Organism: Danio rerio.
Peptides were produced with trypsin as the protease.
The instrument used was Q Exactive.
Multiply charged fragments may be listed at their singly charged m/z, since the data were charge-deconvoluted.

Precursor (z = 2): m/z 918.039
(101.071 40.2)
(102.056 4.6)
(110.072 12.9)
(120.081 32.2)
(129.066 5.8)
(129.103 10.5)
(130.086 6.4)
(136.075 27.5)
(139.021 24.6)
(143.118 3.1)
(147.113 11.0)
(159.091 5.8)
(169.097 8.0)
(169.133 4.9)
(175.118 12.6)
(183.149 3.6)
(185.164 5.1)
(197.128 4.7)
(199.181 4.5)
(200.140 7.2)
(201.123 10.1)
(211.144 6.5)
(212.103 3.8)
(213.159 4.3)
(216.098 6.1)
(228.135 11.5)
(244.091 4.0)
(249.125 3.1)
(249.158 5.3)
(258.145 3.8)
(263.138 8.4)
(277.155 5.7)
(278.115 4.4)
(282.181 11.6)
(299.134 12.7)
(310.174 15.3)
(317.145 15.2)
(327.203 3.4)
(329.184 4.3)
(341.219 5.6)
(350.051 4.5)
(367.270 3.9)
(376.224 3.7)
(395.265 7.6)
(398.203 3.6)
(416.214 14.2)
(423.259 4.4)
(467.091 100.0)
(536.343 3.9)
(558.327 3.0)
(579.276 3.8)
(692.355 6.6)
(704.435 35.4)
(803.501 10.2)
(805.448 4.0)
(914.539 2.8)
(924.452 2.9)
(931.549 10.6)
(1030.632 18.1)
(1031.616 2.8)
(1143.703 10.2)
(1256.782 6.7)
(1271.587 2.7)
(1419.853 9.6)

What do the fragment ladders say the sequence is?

A neutral mass of 1834.063 Da follows from the precursor at m/z 918.039 with charge 2+.

y ladder, read from the C-terminal end, beginning with water plus a proton (19.018):
y1 147.113: +128.095 = K
y2 310.174: +163.061 = Y
y3 423.259: +113.085 = L/I
y4 536.343: +113.084 = L/I
y6 704.435: +168.092 = a gap that fits A + P (order open)
y7 803.501: +99.066 = V
y8 931.549: +128.048 = Q
y9 1030.632: +99.083 = V
y10 1143.703: +113.071 = L/I
y11 1256.782: +113.079 = L/I
y12 1419.853: +163.071 = Y
From the last y ion to the intact peptide (MH+): 415.22 = a gap that this step does not resolve

Take a proton (1.007) as the start and read the b series from the N-terminus:
b? 317.145: +316.138 = a gap that fits C(+57.02) + R (order open)
b? 416.214: +99.069 = V
b? 579.276: +163.062 = Y
b? 692.355: +113.079 = L/I
b? 805.448: +113.093 = L/I

Together the steps give <gap 316.138>VYLLVQV<gap 168.092>LLYK, with each open stretch written as its mass. I and L are not distinguished.

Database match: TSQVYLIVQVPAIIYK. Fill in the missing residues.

- TSQ: calculated 316.138, observed 316.138
- PA: calculated 168.090, observed 168.092
The whole peptide comes to 1834.060 Da, against 1834.063 measured.

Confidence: 99%
Assignments: 101.071 (imm Q); 129.103 (y1-H2O); 130.086 (y1-NH3); 136.075 (imm Y); 147.113 (y1); 282.181 (int. PAI); 299.134 (b3-H2O); 310.174 (y2); 317.145 (b3); 327.203 (int. VQV); 341.219 (int. IVQ); 376.224 (int. VYL); 395.265 (int. PAII); 398.203 (b4-H2O); 416.214 (b4); 423.259 (y3); 536.343 (y4); 558.327 (int. PAIIY); 579.276 (b5); 692.355 (b6); 704.435 (y6); 803.501 (y7); 805.448 (b7); 914.539 (y8-NH3); 931.549 (y8); 1030.632 (y9); 1143.703 (y10); 1256.782 (y11); 1419.853 (y12)